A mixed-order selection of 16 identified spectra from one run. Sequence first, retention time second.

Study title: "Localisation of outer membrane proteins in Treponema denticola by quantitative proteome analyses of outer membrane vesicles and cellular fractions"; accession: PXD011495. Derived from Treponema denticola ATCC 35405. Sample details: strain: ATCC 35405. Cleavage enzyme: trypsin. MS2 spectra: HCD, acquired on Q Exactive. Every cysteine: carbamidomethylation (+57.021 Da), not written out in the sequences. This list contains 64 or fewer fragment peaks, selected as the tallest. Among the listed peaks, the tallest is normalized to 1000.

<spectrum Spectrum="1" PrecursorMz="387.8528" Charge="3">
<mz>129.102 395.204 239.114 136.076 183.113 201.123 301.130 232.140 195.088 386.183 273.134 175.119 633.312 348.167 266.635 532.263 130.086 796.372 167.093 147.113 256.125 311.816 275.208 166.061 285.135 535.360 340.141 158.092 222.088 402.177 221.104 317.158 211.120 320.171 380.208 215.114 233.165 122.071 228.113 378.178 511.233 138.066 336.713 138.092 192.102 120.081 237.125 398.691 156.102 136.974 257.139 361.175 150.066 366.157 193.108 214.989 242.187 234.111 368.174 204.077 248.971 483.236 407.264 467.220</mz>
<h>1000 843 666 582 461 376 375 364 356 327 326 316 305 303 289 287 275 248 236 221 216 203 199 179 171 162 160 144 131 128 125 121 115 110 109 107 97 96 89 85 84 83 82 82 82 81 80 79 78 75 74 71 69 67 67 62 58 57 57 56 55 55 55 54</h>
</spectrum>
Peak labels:
175.119,y1 +R
232.140,y2 +G
395.204,y3 +Y
532.263,y4 +H
266.635,y4²⁺
633.312,y5 +T
317.158,y5²⁺
796.372,y6 +Y
398.691,y6²⁺
467.220,y7²⁺ +H
311.816,y7³⁺
158.092,y1-NH3
215.114,y2-NH3
378.178,y3-NH3
348.167,b3-H2O
511.233,b4-H2O
201.123,a2
402.177,internal HYT
136.076,imm(Y)
Proposed sequence: EVHYTHYGR
Probability: 99%
Could also be: none close
Recorded at 23.2 min

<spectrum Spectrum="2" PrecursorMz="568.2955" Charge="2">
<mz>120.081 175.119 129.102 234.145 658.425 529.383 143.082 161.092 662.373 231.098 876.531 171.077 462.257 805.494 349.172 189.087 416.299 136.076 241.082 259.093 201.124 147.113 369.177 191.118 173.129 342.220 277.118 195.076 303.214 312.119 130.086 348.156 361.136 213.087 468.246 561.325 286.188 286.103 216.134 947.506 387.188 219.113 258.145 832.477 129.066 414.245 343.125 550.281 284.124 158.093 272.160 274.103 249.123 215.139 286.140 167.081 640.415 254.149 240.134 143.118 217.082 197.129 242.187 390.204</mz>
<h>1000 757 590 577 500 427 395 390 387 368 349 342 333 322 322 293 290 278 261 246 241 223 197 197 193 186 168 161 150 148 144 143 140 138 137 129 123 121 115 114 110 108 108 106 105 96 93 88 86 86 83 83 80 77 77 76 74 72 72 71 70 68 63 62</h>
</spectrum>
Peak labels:
147.113,y1 +K
234.145,y2 +S
349.172,y3 +D
462.257,y4 +L
561.325,y5 +V
662.373,y6 +T
832.477,y8 +GI
947.506,y9 +D
189.087,b2 +ST
361.136,b4 +DG
129.102,y1-H2O
130.086,y1-NH3
216.134,y2-H2O
272.160,y5-H2O²⁺
171.077,b2-H2O
286.103,b3-H2O
343.125,b4-H2O
161.092,a2
274.103,internal TDG
286.140,internal DGI
387.188,internal TDGI
Proposed sequence: STDGITVLDSK
Probability: 99%
Could also be: none close
Recorded at 48.1 min

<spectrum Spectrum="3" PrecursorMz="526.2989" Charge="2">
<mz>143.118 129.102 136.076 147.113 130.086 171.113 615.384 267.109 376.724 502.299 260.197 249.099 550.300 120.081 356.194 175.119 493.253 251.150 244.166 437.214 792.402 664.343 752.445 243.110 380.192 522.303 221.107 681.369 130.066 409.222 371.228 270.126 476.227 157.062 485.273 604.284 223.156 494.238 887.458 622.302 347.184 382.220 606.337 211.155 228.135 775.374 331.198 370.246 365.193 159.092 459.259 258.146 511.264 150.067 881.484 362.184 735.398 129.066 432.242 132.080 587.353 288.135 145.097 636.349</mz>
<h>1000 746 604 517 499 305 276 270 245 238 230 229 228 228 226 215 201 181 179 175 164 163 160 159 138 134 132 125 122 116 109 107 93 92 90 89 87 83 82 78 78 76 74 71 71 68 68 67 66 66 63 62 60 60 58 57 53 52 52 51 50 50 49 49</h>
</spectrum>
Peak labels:
147.113,y1 +K
260.197,y2 +L
502.299,y4 +NQ
615.384,y5 +L
752.445,y6 +H
376.724,y6²⁺
881.484,y7 +E
171.113,b2 +GL
437.214,b4 +EH
550.300,b5 +L
664.343,b6 +N
792.402,b7 +Q
129.102,y1-H2O
130.086,y1-NH3
370.246,y3-H2O
371.228,y3-NH3
485.273,y4-NH3
432.242,y7-H2O²⁺
775.374,b7-NH3
143.118,a2
409.222,a4
522.303,a5
636.349,a6
223.156,internal HL-CO
228.135,internal LN
243.110,internal NQ
249.099,internal EH-H2O
251.150,internal HL
267.109,internal EH
356.194,internal LNQ
362.184,internal LEH-H2O
365.193,internal HLN
380.192,internal LEH
493.253,internal HLNQ
494.238,internal EHLN
Proposed sequence: GLEHLNQLK
Probability: 99%
Could also be: none close
Recorded at 36.9 min

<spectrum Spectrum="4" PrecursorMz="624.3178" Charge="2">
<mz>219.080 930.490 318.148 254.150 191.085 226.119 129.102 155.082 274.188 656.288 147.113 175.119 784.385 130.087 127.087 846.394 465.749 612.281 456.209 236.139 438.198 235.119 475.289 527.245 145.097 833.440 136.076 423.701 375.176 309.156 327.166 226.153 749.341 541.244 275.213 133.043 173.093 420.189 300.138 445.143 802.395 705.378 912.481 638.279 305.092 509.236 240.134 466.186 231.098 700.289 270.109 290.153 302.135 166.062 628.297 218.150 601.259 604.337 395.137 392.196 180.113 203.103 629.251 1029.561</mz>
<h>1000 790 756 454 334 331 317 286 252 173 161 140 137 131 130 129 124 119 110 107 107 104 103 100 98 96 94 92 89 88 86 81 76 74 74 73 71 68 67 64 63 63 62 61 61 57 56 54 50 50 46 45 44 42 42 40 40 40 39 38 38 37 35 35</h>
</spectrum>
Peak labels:
147.113,y1 +K
475.289,y4 +AEK
604.337,y5 +E
705.378,y6 +T
833.440,y8 +GA
930.490,y9 +P
465.749,y9²⁺
1029.561,y10 +V
219.080,b2 +M[Oxidation]A
318.148,b3 +V
129.102,y1-H2O
130.087,y1-NH3
912.481,y9-H2O
155.082,b2-CH4SO
254.150,b3-CH4SO
300.138,b3-H2O
191.085,a2
290.153,a3
145.097,internal AT-CO
173.093,internal AT
203.103,internal TE-CO
226.119,internal PGA
231.098,internal TE
302.135,internal ATE
327.166,internal PGAT
456.209,internal PGATE
527.245,internal PGATEA
Proposed sequence: M[Oxidation]AVPGATEAEKK
Probability: 99%
Could also be: none close
Recorded at 23.5 min

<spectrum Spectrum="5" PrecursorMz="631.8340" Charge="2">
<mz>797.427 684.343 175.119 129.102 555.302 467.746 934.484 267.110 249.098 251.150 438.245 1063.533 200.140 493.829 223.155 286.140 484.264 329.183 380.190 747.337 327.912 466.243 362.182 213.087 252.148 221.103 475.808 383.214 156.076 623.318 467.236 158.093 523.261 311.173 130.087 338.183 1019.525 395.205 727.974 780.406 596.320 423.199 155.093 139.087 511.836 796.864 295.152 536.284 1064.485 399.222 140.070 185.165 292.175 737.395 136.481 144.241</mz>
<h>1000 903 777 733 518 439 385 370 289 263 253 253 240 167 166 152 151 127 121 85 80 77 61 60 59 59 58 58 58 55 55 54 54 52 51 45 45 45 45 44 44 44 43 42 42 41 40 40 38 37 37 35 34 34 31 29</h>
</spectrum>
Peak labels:
175.119,y1 +R
383.214,y3 +AH
484.264,y4 +T
555.302,y5 +A
684.343,y6 +E
797.427,y7 +L
399.222,y7²⁺
934.484,y8 +H
467.746,y8²⁺
1063.533,y9 +E
596.320,y10²⁺ +K
200.140,b2 +AK
329.183,b3 +E
466.243,b4 +H
158.093,y1-NH3
295.152,y2-NH3
467.236,y4-NH3
780.406,y7-NH3
523.261,y9-H2O²⁺
311.173,b3-H2O
438.245,a4
623.318,prec-NH3²⁺
223.155,internal HL-CO
249.098,internal EH-H2O
251.150,internal HL
267.110,internal EH
395.205,internal KEH
Proposed sequence: AKEHLEATAHR
Probability: 99%
Could also be: none close
Recorded at 19.6 min

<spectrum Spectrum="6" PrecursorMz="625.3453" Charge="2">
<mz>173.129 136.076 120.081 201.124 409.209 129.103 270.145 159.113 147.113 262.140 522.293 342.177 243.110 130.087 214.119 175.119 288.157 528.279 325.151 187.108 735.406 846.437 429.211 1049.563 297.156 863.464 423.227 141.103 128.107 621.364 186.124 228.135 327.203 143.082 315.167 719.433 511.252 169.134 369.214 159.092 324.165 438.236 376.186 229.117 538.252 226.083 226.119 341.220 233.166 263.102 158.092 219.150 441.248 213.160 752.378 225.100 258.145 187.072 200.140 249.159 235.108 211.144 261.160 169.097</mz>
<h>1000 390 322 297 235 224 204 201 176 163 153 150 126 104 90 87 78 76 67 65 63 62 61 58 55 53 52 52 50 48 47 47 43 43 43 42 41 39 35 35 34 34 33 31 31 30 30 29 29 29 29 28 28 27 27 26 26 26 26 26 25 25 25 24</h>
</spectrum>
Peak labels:
147.113,y1 +K
262.140,y2 +D
409.209,y3 +F
522.293,y4 +I
621.364,y5 +V
735.406,y6 +N
863.464,y7 +Q
1049.563,y9 +SV
201.124,b2 +SL
288.157,b3 +S
129.103,y1-H2O
130.087,y1-NH3
846.437,y7-NH3
423.227,y7-H2O²⁺
270.145,b3-H2O
369.214,b4-H2O
173.129,a2
159.113,internal SV-CO
169.097,internal SV-H2O
186.124,internal NV-CO
187.108,internal SV
200.140,internal VQ-CO
213.160,internal VI
214.119,internal NV
228.135,internal VQ
233.166,internal IF-CO
235.108,internal FD-CO
243.110,internal QN
261.160,internal IF
263.102,internal FD
297.156,internal SVQ-H2O
315.167,internal SVQ
327.203,internal NVI
342.177,internal VQN
376.186,internal IFD
429.211,internal SVQN
441.248,internal VQNV
120.081,imm(F)
Proposed sequence: SLSVQNVIFDK
Probability: 99%
Could also be: none close
Recorded at 69.8 min

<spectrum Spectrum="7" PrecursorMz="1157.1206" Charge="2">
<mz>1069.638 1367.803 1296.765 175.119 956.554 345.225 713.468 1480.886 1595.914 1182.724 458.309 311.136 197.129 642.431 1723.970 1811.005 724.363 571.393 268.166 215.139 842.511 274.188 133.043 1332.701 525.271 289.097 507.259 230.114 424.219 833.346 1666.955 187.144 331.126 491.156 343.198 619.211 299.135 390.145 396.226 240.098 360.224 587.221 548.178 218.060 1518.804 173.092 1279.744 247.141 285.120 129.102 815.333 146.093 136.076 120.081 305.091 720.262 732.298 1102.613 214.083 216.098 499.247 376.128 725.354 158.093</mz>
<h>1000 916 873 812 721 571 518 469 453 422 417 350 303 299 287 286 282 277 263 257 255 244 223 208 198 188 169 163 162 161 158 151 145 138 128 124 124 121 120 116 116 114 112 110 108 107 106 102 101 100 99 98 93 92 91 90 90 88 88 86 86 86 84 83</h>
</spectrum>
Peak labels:
175.119,y1 +R
274.188,y2 +V
345.225,y3 +A
458.309,y4 +L
571.393,y5 +L
642.431,y6 +A
713.468,y7 +A
842.511,y8 +E
956.554,y9 +N
1069.638,y10 +I
1182.724,y11 +I
1296.765,y12 +N
1367.803,y13 +A
1480.886,y14 +L
1595.914,y15 +D
1666.955,y16 +A
1723.970,y17 +G
1811.005,y18 +S
215.139,b2 +IT
343.198,b4 +AG
833.346,b9
158.093,y1-NH3
1279.744,y12-NH3
197.129,b2-H2O
268.166,b3-H2O
815.333,b9-H2O
187.144,a2
173.092,internal TA
216.098,internal SGA
218.060,internal GC
230.114,internal TAG
289.097,internal AGC
305.091,internal GCS
331.126,internal SGAD
376.128,internal AGCS
390.145,internal TAGC
133.043,imm(C(cam))
Proposed sequence: ITAGCSGADLANIINEAALLAVR
Probability: 99%
Could also be: none close
Recorded at 81.8 min

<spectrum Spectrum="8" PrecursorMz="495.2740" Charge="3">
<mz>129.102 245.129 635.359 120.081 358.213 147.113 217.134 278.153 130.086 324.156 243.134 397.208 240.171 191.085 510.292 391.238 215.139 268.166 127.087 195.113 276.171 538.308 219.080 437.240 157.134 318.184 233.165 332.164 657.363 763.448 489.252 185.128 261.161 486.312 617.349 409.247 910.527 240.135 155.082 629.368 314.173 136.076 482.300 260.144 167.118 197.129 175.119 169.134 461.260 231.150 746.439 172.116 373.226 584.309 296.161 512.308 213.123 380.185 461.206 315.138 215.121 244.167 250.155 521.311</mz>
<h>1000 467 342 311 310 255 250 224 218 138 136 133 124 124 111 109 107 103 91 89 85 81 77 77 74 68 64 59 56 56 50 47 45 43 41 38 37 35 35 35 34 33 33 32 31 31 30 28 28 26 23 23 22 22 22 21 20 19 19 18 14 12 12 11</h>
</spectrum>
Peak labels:
147.113,y1 +K
278.153,y2 +M
391.238,y3 +I
538.308,y4 +F
635.359,y5 +P
318.184,y5²⁺
763.448,y6 +K
910.527,y7 +F
512.308,y8²⁺ +L
219.080,b2 +M[Oxidation]A
332.164,b3 +L
461.206,b4 +E
129.102,y1-H2O
130.086,y1-NH3
260.144,y2-H2O
373.226,y3-H2O
155.082,b2-CH4SO
268.166,b3-CH4SO
397.208,b4-CH4SO
510.292,b5-CH4SO
657.363,b6-CH4SO
191.085,a2
296.161,internal ALE-H2O
314.173,internal ALE
358.213,internal PFI
489.252,internal PFIM
120.081,imm(F)
Proposed sequence: M[Oxidation]ALELFKPFIMK
Probability: 99%
Could also be: none close
Recorded at 76.7 min

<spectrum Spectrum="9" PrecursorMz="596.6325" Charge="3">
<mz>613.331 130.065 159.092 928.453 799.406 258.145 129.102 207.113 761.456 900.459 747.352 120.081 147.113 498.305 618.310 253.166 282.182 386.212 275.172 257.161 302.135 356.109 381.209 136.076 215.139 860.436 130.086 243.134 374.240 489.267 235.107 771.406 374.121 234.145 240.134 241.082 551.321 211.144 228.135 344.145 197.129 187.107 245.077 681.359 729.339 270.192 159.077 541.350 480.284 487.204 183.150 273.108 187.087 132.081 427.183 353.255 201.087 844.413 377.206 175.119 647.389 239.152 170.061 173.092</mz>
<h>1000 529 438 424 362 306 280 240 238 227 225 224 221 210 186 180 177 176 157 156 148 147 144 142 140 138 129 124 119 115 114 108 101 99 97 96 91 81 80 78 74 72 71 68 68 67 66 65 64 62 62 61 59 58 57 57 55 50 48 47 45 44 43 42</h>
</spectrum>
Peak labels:
147.113,y1 +K
275.172,y2 +Q
374.240,y3 +V
489.267,y4 +D
618.310,y5 +E
747.352,y6 +E
860.436,y7 +L
270.192,b2 +IR
498.305,b4 +ID
613.331,b5 +D
799.406,b6 +W
928.453,b7 +E
129.102,y1-H2O
130.086,y1-NH3
257.161,y2-H2O
258.145,y2-NH3
729.339,y6-H2O
253.166,b2-NH3
900.459,a7
215.139,internal EL-CO
228.135,internal VQ
243.134,internal EL
245.077,internal ED
344.145,internal IDD
356.109,internal EED-H2O
374.121,internal EED
487.204,internal LEED
159.092,imm(W)
Proposed sequence: IRIDDWELEEDVQK
Probability: 99%
Could also be: none close
Recorded at 67.1 min

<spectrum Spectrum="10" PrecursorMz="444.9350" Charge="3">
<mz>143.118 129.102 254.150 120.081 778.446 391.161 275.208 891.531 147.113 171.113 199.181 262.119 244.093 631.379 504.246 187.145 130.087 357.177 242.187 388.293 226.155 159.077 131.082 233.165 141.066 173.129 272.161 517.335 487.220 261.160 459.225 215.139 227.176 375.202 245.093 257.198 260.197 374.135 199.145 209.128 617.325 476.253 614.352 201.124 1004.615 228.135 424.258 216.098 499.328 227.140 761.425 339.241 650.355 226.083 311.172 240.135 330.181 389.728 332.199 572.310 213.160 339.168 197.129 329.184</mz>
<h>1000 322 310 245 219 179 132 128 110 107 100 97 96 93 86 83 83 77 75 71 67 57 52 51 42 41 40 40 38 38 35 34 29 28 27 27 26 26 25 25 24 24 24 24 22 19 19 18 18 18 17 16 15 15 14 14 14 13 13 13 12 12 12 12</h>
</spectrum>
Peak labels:
147.113,y1 +K
275.208,y2 +K
388.293,y3 +L
517.335,y4 +E
631.379,y5 +N
778.446,y6 +F
389.728,y6²⁺
891.531,y7 +L
1004.615,y8 +L
171.113,b2 +GI
228.135,b3 +G
329.184,b4 +T
129.102,y1-H2O
130.087,y1-NH3
257.198,y2-H2O
499.328,y4-H2O
614.352,y5-NH3
761.425,y6-NH3
311.172,b4-H2O
424.258,b5-H2O
143.118,a2
131.082,internal GT-CO
141.066,internal GT-H2O
159.077,internal GT
187.145,internal TL-CO
197.129,internal TL-H2O
199.181,internal LL-CO
215.139,internal TL
216.098,internal NE-CO
226.083,internal NE-H2O
227.176,internal LL
233.165,internal LF-CO
242.187,internal LK
244.093,internal NE
254.150,internal IGT-H2O
261.160,internal LF
262.119,internal FN
272.161,internal IGT
339.168,internal NEL-H2O
357.177,internal NEL
375.202,internal LFN
391.161,internal FNE
504.246,internal LFNE
120.081,imm(F)
Proposed sequence: GIGTLLFNELKK
Probability: 99%
Could also be: none close
Recorded at 75.5 min

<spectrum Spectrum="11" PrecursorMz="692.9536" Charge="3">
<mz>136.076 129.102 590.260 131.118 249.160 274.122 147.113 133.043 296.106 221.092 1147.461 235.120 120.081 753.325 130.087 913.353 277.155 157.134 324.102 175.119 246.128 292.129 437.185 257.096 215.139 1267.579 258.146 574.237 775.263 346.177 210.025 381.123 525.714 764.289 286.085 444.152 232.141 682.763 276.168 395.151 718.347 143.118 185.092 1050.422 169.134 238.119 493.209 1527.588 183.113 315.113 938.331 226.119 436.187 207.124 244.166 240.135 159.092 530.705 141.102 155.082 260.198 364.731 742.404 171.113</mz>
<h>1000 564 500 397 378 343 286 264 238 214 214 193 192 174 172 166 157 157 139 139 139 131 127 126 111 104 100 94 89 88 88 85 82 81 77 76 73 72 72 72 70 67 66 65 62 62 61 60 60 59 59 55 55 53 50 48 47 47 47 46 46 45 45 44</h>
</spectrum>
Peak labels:
147.113,y1 +K
436.187,y3 +CE
493.209,y4 +G
590.260,y5 +P
753.325,y6 +Y
913.353,y7 +C
1050.422,y8 +H
525.714,y8²⁺
1147.461,y9 +P
574.237,y9²⁺
682.763,y11²⁺ +GC
1527.588,y12 +Y
764.289,y12²⁺
274.122,b2 +LC
437.185,b3 +Y
129.102,y1-H2O
130.087,y1-NH3
258.146,y2-H2O
246.128,a2
155.082,internal PG
207.124,internal PH-CO
221.092,internal YG
235.120,internal PH
249.160,internal YI-CO
277.155,internal YI
296.106,internal CY-CO
315.113,internal GCP
324.102,internal CY
381.123,internal YGC
395.151,internal CPH
444.152,internal PGCE
133.043,imm(C(cam))
136.076,imm(Y)
Proposed sequence: LCYIYGCPHCYPGCEK
Probability: 99%
Could also be: none close
Recorded at 49.4 min

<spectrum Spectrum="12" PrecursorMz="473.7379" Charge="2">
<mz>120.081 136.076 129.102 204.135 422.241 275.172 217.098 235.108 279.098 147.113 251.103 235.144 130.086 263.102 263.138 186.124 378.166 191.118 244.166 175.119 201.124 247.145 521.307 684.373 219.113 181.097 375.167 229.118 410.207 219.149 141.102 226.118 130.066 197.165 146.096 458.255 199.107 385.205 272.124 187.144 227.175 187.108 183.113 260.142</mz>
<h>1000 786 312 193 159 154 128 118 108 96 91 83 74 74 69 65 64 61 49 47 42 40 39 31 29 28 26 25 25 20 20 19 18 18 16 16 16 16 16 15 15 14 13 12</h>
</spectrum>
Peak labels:
147.113,y1 +K
204.135,y2 +G
275.172,y3 +A
422.241,y4 +F
521.307,y5 +V
684.373,y6 +Y
263.102,b2 +FD
129.102,y1-H2O
130.086,y1-NH3
186.124,y2-H2O
187.108,y2-NH3
235.108,a2
191.118,internal FA-CO
219.113,internal FA
219.149,internal VF-CO
235.144,internal YV-CO
247.145,internal VF
251.103,internal DY-CO
263.138,internal YV
279.098,internal DY
378.166,internal DYV
410.207,internal YVF
120.081,imm(F)
136.076,imm(Y)
Proposed sequence: FDYVFAGK
Probability: 99%
Could also be: none close
Recorded at 57.9 min

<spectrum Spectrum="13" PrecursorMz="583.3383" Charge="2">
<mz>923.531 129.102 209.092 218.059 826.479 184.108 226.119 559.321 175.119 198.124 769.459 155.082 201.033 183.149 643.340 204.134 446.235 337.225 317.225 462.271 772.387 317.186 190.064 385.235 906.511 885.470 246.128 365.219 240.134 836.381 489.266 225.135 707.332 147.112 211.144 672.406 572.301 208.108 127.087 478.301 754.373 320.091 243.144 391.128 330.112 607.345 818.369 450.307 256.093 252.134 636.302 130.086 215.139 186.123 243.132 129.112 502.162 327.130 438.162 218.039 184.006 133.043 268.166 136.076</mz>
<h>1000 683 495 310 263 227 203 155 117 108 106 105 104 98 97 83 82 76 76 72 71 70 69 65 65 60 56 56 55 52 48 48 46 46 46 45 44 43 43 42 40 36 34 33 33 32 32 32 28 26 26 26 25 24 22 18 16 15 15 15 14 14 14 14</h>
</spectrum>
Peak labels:
175.119,y1 +R
446.235,y4 +EAA
559.321,y5 +L
672.406,y6 +I
769.459,y7 +P
385.235,y7²⁺
826.479,y8 +G
923.531,y9 +P
462.271,y9²⁺
243.144,b2 +NK
906.511,y9-NH3
225.135,b2-H2O
226.119,b2-NH3
252.134,internal PGP
268.166,internal GPI
365.219,internal PGPI
478.301,internal PGPIL
607.345,internal PGPILE
129.112,imm(R)
Proposed sequence: NKPGPILEAAR
Probability: 99%
Could also be: none close
Recorded at 32.8 min

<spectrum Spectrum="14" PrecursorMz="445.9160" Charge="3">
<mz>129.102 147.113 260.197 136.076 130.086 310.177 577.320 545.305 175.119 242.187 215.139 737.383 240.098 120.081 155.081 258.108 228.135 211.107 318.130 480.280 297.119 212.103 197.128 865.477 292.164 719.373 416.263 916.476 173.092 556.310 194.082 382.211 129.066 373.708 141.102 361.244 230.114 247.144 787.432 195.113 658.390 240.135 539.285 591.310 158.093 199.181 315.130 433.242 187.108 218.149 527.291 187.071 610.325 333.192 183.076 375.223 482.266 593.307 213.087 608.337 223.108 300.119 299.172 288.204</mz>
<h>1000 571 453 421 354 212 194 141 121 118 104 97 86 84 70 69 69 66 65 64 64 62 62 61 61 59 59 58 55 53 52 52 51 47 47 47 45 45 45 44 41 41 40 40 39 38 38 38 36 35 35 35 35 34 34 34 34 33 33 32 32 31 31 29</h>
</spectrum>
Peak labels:
175.119,y1 +R
288.204,y2 +L
416.263,y3 +Q
545.305,y4 +E
658.390,y5 +L
787.432,y6 +E
916.476,y7 +E
292.164,b2 +KY
158.093,y1-NH3
527.291,y4-H2O
136.076,imm(Y)
Proposed sequence: KYKEELEQLR
Probability: 99%
Could also be: none close
Recorded at 34.8 min

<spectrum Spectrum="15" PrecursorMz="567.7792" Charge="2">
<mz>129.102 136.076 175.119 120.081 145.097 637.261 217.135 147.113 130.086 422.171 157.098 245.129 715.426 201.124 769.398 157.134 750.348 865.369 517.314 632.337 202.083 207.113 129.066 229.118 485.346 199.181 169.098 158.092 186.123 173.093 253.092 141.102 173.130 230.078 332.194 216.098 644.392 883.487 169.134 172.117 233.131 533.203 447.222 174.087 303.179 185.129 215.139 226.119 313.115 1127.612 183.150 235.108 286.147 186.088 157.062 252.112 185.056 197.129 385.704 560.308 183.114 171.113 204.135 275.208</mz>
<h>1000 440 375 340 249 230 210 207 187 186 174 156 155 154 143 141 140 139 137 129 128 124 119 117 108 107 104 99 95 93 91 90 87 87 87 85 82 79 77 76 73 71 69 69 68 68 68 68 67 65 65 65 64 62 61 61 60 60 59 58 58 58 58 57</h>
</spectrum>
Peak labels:
147.113,y1 +K
422.171,y3 +CD
637.261,y5 +SQ
750.348,y6 +L
865.369,y7 +D
157.098,b2 +GV
130.086,y1-NH3
533.203,y4-NH3
129.102,a2
Proposed sequence: GVLDLSQCDK
Probability: 99%
Could also be: none close
Recorded at 49.8 min

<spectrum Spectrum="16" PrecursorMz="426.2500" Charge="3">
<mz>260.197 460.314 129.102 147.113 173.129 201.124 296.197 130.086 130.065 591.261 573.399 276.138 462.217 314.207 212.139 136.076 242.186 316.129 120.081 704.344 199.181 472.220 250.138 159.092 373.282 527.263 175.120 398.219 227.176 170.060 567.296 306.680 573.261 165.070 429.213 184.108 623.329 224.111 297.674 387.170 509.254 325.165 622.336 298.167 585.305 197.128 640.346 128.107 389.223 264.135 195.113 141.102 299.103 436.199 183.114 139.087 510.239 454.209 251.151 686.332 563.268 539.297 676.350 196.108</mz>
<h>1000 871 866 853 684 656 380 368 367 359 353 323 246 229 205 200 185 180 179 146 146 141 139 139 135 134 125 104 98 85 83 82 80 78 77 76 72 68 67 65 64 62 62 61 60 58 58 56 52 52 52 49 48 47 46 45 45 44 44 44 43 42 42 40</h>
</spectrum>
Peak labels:
147.113,y1 +K
260.197,y2 +L
373.282,y3 +I
460.314,y4 +S
573.399,y5 +I
276.138,b2 +M[Oxidation]K
462.217,b3 +W
591.261,b4 +E
704.344,b5 +I
129.102,y1-H2O
130.086,y1-NH3
242.186,y2-H2O
212.139,b2-CH4SO
398.219,b3-CH4SO
527.263,b4-CH4SO
640.346,b5-CH4SO
686.332,b5-H2O
563.268,a4
676.350,a5
173.129,internal IS-CO
183.114,internal IS-H2O
199.181,internal II-CO
201.124,internal IS
227.176,internal II
296.197,internal IIS-H2O
314.207,internal IIS
316.129,internal WE
429.213,internal WEI
159.092,imm(W)
Proposed sequence: M[Oxidation]KWEIISILK
Probability: 99%
Could also be: none close
Recorded at 75.1 min